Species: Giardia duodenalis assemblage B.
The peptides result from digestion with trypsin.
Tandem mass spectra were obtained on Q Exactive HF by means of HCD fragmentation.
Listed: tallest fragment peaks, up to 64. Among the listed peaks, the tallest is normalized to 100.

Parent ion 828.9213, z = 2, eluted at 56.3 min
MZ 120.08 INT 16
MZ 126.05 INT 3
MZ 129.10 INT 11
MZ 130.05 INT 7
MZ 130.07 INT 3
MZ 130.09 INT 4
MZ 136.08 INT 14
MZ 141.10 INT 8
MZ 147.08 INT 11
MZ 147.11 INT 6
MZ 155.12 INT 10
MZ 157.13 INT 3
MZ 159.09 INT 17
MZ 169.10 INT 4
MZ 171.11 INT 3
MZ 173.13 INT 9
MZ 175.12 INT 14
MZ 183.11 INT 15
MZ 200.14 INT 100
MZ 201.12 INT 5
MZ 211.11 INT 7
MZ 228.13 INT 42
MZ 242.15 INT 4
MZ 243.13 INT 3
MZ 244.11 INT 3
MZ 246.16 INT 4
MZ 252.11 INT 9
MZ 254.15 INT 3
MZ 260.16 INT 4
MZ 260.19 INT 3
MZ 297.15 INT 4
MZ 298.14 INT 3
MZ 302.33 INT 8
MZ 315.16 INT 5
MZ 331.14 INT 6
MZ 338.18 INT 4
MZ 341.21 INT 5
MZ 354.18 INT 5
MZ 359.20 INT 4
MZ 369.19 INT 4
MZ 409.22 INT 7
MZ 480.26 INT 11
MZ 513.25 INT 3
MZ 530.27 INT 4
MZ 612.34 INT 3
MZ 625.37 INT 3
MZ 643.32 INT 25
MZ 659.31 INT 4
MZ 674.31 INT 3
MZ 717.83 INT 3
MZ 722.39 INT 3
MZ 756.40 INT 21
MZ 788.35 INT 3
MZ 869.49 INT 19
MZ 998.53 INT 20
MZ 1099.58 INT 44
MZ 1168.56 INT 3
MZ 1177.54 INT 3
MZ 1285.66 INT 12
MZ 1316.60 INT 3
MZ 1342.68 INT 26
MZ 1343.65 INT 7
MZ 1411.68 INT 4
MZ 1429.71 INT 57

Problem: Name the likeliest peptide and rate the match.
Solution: NISGWTELIYAAYR - 99%

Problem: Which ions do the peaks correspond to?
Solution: 175.12 [y1], 338.18 [y2], 409.22 [y3], 480.26 [y4], 643.32 [y5], 756.40 [y6], 869.49 [y7], 998.53 [y8], 1099.58 [y9], 1285.66 [y10], 1342.68 [y11], 1429.71 [y12], 228.13 [b2], 315.16 [b3], 659.31 [b6], 788.35 [b7], 1411.68 [y12-H2O], 211.11 [b2-NH3], 297.15 [b3-H2O], 298.14 [b3-NH3], 354.18 [b4-H2O], 200.14 [a2], 173.13 [internal IS-CO], 183.11 [internal IS-H2O], 201.12 [internal IS], 243.13 [internal EL], 244.11 [internal GW], 331.14 [internal SGW], 136.08 [immonium Y], 159.09 [immonium W]